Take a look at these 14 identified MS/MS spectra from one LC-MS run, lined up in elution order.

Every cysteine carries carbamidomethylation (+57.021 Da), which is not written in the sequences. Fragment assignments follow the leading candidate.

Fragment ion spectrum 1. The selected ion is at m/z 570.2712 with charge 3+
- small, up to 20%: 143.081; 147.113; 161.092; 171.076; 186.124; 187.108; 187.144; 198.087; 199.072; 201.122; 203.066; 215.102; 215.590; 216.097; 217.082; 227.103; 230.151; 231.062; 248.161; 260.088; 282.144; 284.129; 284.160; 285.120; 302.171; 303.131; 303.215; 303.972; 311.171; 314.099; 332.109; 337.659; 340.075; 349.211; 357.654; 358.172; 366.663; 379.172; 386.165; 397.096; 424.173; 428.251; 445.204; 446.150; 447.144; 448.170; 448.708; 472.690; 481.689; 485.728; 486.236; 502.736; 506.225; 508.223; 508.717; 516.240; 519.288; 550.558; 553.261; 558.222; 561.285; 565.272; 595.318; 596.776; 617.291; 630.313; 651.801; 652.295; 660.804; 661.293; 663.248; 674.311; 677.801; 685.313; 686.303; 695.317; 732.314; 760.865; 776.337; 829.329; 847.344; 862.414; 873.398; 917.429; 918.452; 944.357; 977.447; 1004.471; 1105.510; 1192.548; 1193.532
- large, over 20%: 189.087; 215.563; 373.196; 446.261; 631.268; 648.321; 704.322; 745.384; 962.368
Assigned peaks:
745.384,y6
704.322,y13 2+
189.087,b2
373.196,y6 2+
596.776,y11 2+
161.092,a2
216.097,int SQ
284.160,b3-H2O
760.865,y14 2+
652.295,y12-NH3 2+
171.076,b2-H2O
1004.471,y9
1192.548,y11
303.215,y2
553.261,y10 2+
217.082,int TD
660.804,y12 2+
147.113,y1
917.429,y8
1105.510,y10
199.072,int TD-H2O
651.801,y12-H2O 2+
519.288,y4
695.317,y13-H2O 2+
303.131,int SQS
260.088,int SGD
502.736,y9 2+
302.171,b3
201.122,int IS
227.103,int PE
285.120,int SQS-H2O
198.087,int SQ-H2O
Assignment: STISQSTSGDPETDRK
Certainty: high

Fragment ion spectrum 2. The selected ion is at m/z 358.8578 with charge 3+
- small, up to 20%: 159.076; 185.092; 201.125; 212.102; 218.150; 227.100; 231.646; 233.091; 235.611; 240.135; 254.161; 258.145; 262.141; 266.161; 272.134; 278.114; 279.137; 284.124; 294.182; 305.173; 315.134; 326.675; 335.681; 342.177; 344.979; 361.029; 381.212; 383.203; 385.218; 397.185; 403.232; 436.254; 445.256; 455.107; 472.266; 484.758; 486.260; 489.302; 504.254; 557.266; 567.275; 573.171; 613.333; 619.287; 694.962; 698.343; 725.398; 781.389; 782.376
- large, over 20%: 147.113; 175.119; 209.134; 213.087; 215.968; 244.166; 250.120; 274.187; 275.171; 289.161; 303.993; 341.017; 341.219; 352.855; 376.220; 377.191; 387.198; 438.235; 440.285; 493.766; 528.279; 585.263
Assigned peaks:
147.113,y1
438.235,y4
352.855,precursor-H2O 3+
266.161,b2
781.389,b7
294.182,y2
567.275,y5
381.212,y3
Assignment: HKLEEGSFK
Certainty: fairly high
Another precursor seems to contribute: SDRPELTGAK (3+, m/z 358.52): y2 218.150, y3 275.171, y4 376.220, y5 489.302, b5 585.263, b6 698.343

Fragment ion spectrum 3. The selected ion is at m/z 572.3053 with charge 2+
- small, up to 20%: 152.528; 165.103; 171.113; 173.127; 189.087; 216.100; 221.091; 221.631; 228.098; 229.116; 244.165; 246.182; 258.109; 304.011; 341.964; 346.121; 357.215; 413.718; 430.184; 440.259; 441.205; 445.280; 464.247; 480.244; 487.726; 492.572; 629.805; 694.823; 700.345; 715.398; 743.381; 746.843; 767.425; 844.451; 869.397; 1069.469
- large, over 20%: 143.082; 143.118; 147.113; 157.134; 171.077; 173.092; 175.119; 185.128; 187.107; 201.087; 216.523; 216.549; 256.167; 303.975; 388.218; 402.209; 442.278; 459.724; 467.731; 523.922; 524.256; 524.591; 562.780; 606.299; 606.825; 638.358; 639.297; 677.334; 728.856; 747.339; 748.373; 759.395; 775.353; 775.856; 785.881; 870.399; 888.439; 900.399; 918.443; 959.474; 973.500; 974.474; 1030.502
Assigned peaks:
759.395,y7
959.474,y9
185.128,b2
157.134,a2
147.113,y1
888.439,y8
256.167,b3
1030.502,y10
246.182,y2
258.109,int AEG
480.244,y9 2+
445.280,y4
357.215,y3-NH3
Assignment: LAAEGEQAQVK
Certainty: high

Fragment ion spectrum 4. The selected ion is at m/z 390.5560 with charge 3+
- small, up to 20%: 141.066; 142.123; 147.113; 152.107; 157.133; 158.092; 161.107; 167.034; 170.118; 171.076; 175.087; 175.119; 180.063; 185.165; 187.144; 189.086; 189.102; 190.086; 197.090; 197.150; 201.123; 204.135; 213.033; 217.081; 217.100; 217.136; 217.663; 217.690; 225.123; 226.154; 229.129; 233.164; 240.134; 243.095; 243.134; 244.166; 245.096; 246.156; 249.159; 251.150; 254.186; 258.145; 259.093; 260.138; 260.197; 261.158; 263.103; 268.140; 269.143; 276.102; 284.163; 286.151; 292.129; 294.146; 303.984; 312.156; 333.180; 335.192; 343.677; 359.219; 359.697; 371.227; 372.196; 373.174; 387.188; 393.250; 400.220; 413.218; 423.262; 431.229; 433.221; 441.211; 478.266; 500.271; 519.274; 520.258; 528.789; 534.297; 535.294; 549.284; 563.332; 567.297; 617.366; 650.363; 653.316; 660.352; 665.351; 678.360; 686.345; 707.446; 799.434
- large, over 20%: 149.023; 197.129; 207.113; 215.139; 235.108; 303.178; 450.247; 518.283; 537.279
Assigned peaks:
215.139,b2
197.129,b2-H2O
147.113,y1
371.227,b4
686.345,y6
478.266,y9 2+
187.144,a2
343.677,y6 2+
799.434,y7
400.220,y7 2+
528.789,y10 2+
549.284,y5
217.100,y4-NH3 2+
335.192,y3
244.166,a3
Assignment: LTGVIHVDTSK
Certainty: high
Another precursor seems to contribute: ELSFGAR (2+, m/z 390.21): y1 175.119, b2 243.134, y2 246.156, y3 303.178, y4 450.247, y5 537.279, y6 650.363

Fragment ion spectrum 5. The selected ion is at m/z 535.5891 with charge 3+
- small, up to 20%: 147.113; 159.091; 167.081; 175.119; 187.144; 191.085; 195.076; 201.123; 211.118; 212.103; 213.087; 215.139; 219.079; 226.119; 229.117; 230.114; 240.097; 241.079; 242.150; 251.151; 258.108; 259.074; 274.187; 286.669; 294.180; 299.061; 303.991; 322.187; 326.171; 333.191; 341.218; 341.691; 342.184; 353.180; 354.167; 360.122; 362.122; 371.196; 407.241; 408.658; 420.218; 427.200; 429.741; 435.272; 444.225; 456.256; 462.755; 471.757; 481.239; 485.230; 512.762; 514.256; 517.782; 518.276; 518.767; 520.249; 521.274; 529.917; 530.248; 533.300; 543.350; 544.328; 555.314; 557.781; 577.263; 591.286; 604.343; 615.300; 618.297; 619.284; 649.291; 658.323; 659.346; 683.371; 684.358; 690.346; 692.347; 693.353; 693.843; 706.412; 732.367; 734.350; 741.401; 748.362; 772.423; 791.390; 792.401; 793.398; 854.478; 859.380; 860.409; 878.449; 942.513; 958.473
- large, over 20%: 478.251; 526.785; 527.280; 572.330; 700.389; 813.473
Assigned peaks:
175.119,y1
604.343,y6
333.191,y3
514.256,precursor-CH4SO 3+
741.401,y7
533.300,y5
693.843,y13 2+
658.323,y12 2+
191.085,a2
219.079,b2
420.218,y4
557.781,y10 2+
530.248,precursor-NH3 3+ 13C
529.917,precursor-NH3 3+
854.478,y8
226.119,b3-CH4SO
Assignment: M(ox)AASNMELHALSTGR
Certainty: fairly high

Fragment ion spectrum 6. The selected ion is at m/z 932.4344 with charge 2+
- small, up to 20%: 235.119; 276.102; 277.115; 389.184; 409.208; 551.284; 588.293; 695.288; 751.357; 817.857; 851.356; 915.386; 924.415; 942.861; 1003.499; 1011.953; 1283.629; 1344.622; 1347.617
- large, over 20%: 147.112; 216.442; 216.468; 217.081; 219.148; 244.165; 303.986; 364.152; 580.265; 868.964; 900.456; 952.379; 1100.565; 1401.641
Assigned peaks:
1100.565,y10
1401.641,y13
364.152,b3
217.081,b2
244.165,y2
147.112,y1
1003.499,y9
1344.622,y12
588.293,y5
Assignment: SEFVGDEPSNTIESQPK
Certainty: high

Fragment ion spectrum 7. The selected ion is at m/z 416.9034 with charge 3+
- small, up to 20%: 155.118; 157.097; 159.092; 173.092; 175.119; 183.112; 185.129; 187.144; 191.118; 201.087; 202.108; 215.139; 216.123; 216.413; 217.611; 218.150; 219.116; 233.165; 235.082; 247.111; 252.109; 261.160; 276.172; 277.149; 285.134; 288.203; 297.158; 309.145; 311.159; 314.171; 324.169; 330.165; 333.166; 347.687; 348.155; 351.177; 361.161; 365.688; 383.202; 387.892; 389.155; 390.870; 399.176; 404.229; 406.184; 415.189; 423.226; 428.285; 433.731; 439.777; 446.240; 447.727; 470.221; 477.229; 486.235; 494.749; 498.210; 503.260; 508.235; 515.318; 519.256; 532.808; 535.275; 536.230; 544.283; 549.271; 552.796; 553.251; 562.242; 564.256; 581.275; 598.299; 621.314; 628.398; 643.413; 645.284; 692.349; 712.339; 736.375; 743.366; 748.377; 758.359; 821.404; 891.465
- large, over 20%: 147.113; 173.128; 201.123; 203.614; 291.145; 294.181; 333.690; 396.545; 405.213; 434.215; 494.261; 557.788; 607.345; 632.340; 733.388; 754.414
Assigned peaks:
147.113,y1
201.123,y2-NH3
387.892,y11 3+
218.150,y2
532.808,y10 2+
628.398,y6
157.097,a2
428.285,y4
439.777,y8 2+
515.318,y5
Assignment: SPADLHLSPLAK
Certainty: fairly high
Another precursor seems to contribute: M(ox)VNHFIAEFK (3+, m/z 417.88): b2 247.111, y2 294.181, y3 423.226, y4 494.261, b4 498.210, y5 607.345, b5 645.284, y6 754.414, y7 891.465

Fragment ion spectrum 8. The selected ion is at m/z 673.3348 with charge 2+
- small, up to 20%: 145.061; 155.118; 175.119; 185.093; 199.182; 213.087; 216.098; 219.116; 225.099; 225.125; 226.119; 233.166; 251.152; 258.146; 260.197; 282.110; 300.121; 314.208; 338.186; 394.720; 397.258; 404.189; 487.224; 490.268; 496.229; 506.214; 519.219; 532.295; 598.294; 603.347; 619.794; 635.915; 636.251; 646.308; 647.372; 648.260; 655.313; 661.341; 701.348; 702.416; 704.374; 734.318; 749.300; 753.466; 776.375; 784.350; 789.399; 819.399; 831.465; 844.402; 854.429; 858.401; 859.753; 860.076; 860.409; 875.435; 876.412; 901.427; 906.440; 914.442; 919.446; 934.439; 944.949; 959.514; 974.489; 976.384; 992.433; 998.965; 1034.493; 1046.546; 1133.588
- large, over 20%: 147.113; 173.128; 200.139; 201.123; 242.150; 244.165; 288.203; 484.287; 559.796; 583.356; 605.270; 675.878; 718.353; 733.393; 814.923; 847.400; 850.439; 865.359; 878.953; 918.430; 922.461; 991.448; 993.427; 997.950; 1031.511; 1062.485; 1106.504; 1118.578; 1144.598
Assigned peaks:
288.203,y2
603.347,y5
1046.546,y9
831.465,y7
175.119,y1
185.093,a2
213.087,b2
702.416,y6
959.514,y8
490.268,y4
282.110,b3-H2O
300.121,b3
1133.588,y10
Assignment: DPSSQEVLSDLR
Certainty: fairly high
Another precursor seems to contribute: IFRDGEESGAYDGPRTADGIVSHLK (4+, m/z 673.34): y1 147.113, y2 260.197, y3 397.258, y4 484.287, y5 583.356, b6 718.353, y7 753.466, b7 847.400, b9 991.448, b10 1062.485

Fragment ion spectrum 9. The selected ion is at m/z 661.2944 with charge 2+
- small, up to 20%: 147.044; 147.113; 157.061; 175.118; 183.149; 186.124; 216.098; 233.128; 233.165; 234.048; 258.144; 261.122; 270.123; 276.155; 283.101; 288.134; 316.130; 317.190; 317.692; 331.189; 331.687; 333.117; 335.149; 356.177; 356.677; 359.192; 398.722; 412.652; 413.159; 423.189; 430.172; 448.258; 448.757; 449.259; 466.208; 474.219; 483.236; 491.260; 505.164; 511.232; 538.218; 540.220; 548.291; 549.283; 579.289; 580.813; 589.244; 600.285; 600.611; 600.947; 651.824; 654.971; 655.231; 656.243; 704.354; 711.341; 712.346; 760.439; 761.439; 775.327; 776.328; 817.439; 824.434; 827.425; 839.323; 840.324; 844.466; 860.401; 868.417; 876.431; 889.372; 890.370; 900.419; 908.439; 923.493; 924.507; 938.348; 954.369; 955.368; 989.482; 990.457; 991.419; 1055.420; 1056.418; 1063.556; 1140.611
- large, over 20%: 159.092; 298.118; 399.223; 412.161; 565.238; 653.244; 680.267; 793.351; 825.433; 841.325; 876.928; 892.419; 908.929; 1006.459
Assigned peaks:
793.351,y6
680.267,y5
412.161,b3-H2O
1006.459,y8
159.092,W immonium
565.238,y4
892.419,y7
298.118,b2-H2O
288.134,a2
430.172,b3
776.328,y6-NH3
335.149,y2
316.130,b2
511.232,b4-H2O
175.118,y1
Assignment: EWNVLDTECR
Certainty: high

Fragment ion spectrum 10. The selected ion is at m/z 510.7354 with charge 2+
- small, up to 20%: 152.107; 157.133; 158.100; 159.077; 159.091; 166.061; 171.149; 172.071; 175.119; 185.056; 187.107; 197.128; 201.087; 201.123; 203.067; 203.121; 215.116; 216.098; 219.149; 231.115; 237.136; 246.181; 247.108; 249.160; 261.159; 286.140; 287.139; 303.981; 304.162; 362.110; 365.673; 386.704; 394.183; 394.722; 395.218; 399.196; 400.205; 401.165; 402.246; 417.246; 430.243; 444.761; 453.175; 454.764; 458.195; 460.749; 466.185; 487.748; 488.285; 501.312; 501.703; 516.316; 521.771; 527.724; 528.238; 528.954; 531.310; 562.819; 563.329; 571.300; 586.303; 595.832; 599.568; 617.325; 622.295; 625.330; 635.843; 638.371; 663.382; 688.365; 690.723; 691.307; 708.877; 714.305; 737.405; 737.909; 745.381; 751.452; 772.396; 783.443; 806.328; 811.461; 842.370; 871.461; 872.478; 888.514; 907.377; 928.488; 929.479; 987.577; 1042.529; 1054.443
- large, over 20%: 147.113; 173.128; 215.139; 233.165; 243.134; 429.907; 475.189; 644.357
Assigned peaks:
215.139,b2
147.113,y1
907.377,y7
806.328,y6
691.307,y5
197.128,b2-H2O
261.159,y2
159.091,W immonium
Assignment: LTDWDENK
Certainty: fairly high

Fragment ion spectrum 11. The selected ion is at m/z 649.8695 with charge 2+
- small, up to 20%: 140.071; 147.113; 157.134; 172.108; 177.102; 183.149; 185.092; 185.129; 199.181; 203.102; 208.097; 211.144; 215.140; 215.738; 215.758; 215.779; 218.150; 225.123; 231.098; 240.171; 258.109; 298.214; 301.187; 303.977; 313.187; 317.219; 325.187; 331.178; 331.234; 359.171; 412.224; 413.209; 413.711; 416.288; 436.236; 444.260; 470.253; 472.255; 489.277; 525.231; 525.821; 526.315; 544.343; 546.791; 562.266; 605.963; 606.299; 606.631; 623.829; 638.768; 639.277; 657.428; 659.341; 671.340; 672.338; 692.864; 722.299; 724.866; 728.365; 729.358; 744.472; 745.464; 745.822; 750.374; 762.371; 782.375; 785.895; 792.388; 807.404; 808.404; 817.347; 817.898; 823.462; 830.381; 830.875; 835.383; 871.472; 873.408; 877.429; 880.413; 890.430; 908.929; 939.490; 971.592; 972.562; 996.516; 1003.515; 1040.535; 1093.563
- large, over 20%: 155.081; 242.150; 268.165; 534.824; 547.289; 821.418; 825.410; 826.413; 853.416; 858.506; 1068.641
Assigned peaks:
534.824,y10 2+
858.506,y8
1068.641,y10
147.113,y1
203.102,a2
231.098,b2
971.592,y9
526.315,y10-NH3 2+
657.428,y6
317.219,y3
416.288,y4
544.343,y5
525.821,y10-H2O 2+
Assignment: TEPLNSLQVAVK
Certainty: high
Another precursor seems to contribute: ALLLQGTDSLNR (2+, m/z 650.87): b2 185.129, b3 298.214, y4 489.277, y7 762.371, y8 890.430, y9 1003.515

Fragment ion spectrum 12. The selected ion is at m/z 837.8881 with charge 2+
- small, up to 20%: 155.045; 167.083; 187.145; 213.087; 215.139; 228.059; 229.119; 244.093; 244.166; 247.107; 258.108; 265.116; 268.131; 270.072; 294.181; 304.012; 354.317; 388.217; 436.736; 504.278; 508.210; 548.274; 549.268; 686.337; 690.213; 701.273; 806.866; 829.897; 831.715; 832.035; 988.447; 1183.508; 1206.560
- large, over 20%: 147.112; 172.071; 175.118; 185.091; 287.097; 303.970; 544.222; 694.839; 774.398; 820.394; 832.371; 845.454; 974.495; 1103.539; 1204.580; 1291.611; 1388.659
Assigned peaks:
845.454,y7
694.839,y12 2+
1388.659,y12
172.071,b2
974.495,y8
1103.539,y9
287.097,b3
544.222,int PSTEE
175.118,y1
185.091,int PS
1204.580,y10
1291.611,y11
155.045,b2-NH3
504.278,y4
213.087,int DP
270.072,b3-NH3
701.273,b7
167.083,int PS-H2O
Assignment: NGDPSTEEPMLSLER
Certainty: high

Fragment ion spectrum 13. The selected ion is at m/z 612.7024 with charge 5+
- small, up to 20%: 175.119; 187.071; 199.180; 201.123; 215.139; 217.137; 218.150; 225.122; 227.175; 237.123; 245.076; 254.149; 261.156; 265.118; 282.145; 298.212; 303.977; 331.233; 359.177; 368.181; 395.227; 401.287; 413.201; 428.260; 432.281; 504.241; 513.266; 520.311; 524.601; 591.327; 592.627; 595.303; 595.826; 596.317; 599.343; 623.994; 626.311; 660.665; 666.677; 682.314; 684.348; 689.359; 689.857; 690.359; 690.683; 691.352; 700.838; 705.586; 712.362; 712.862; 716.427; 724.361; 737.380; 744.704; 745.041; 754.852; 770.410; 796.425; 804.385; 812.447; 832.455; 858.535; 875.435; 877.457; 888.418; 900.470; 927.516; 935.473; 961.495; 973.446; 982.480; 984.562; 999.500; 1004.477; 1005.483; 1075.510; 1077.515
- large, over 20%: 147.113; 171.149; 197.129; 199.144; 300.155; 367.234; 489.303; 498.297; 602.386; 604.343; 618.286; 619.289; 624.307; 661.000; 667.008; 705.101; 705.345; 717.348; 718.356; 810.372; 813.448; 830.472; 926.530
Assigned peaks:
300.155,b3
810.372,b7-H2O
667.008,y16 3+ 13C
215.139,a2
623.994,y15 3+
745.041,y18 3+ 13C
690.359,y17 3+
666.677,y16 3+
935.473,y15 2+
999.500,y16 2+
282.145,b3-H2O
744.704,y18 3+
973.446,b8-H2O
682.314,b6-H2O
225.122,b2-H2O
175.119,y1
Assignment: ELGDREQYAQAELERQEHEELLFAR
Certainty: fairly high
Another precursor seems to contribute: VVVAENFDEIVNNENK (3+, m/z 611.64): y1 147.113, b2 199.144, y2 261.156, b3 298.212, y4 504.241, y5 618.286, y6 717.348

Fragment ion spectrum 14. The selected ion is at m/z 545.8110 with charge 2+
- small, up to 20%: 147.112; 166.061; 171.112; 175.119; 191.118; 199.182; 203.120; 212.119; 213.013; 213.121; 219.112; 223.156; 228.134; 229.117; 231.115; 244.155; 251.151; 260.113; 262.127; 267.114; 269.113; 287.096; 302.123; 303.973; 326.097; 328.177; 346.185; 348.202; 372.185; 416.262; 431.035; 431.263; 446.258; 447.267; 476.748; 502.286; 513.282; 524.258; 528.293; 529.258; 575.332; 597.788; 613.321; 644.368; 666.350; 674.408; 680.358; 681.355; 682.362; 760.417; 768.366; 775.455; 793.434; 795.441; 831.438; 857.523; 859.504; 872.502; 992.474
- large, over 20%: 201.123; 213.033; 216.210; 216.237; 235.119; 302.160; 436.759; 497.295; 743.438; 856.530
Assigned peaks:
436.759,y8 2+
775.455,y7
872.502,y8
147.112,y1
191.118,a2
674.408,y6
575.332,y5
831.438,b8
219.112,b2
Assignment: FAPTVSDLLK
Certainty: fairly high

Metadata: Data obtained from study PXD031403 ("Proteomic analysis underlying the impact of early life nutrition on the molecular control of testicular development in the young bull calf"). The biological source of the sample is Bos taurus. Sample conditions: material: testes parenchyma. The proteins underwent trypsin digestion. Measured on Q Exactive (HCD).